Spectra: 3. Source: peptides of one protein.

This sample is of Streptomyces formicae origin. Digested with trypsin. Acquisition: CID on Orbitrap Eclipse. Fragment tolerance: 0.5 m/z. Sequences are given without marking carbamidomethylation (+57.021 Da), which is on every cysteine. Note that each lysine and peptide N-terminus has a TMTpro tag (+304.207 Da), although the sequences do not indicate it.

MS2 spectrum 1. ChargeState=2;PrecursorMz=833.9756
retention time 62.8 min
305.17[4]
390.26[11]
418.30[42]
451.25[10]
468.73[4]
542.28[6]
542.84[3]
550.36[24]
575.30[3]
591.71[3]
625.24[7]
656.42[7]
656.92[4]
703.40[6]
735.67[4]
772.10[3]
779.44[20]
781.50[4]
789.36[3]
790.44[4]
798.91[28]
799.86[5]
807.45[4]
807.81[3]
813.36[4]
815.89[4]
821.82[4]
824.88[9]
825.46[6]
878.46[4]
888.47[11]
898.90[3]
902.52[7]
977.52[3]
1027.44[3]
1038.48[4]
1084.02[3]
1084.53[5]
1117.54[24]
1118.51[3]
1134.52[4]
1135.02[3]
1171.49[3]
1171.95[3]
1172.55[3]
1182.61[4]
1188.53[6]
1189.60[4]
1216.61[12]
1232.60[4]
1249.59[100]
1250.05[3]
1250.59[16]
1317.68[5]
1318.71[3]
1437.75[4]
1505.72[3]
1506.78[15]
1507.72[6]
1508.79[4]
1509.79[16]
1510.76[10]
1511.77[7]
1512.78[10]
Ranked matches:
#1 LPNCVGGDVK, firm
Peaks accounted for: {"y1": 451.25, "y2": 550.36, "y5": 779.44, "y6": 878.46, "y7": 1038.48, "y9": 1249.59, "b1": 418.30, "b4": 789.36, "b5": 888.47, "b8": 1117.54, "b9": 1216.61, "y8-H2O": 1134.52, "y9-NH3": 1232.60, "a1": 390.26, "precursor-H2O 2+": 824.88, "b8 13C": 1118.51}

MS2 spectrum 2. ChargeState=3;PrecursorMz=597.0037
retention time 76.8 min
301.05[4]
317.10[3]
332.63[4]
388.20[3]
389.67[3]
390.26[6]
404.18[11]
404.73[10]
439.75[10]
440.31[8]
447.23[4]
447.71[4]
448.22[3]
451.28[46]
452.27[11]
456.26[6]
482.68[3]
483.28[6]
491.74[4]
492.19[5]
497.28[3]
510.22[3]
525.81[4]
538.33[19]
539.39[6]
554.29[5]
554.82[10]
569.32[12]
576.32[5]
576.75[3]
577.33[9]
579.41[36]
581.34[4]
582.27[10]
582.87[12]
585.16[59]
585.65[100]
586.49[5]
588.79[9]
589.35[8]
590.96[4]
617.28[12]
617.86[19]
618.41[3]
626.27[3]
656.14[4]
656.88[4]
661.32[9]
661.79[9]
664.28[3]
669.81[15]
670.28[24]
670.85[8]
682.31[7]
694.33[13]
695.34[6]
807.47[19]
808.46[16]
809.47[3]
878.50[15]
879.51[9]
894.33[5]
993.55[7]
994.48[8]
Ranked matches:
#1 FELIADNSGSK, firm
Peaks accounted for: {"y1": 451.28, "y2": 538.33, "y4": 682.31, "y6 2+": 456.26, "y7 2+": 491.74, "b2": 581.34, "b3": 694.33, "b4": 807.47, "b4 2+": 404.18, "b5": 878.50, "b5 2+": 439.75, "b6": 993.55, "b6 2+": 497.28, "b7 2+": 554.29, "b9 2+": 626.27, "b10 2+": 670.28, "y3-H2O": 577.33, "b8-H2O 2+": 588.79, "b9-H2O 2+": 617.28, "y2 13C": 539.39, "b3 13C": 695.34, "b5 13C": 879.51}

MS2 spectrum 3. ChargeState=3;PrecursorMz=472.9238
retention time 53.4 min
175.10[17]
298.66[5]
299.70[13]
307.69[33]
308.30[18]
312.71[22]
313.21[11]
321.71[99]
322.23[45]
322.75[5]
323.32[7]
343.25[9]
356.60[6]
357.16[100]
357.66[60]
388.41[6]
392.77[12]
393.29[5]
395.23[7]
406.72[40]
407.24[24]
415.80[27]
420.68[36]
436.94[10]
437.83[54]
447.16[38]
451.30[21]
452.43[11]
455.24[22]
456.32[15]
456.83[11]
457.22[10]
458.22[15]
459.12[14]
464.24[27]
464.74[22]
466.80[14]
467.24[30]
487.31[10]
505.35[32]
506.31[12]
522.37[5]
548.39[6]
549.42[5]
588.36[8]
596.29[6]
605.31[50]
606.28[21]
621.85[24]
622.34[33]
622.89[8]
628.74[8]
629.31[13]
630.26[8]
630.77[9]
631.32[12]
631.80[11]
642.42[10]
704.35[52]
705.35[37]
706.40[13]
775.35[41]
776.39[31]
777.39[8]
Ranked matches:
#1 VTHAVEWDR, firm
Peaks accounted for: {"y1": 175.10, "y4": 605.31, "y5": 704.35, "y6": 775.35, "y6 2+": 388.41, "y7 2+": 456.83, "b2": 505.35, "b3": 642.42, "b3 2+": 321.71, "b4 2+": 357.16, "b5 2+": 406.72, "b8 2+": 621.85, "y3-H2O": 458.22, "b2-H2O": 487.31, "precursor-H2O 3+": 467.24, "b2 13C": 506.31, "y4 13C": 606.28}

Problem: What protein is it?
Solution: Uncharacterized protein (KY5_4508, A0A291QDD8).

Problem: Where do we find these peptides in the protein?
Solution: LPNCVGGDVK (139-148), FELIADNSGSK (166-176), VTHAVEWDR (223-231).

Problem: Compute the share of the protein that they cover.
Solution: The protein has 272 residues and they cover 30 of them (11%).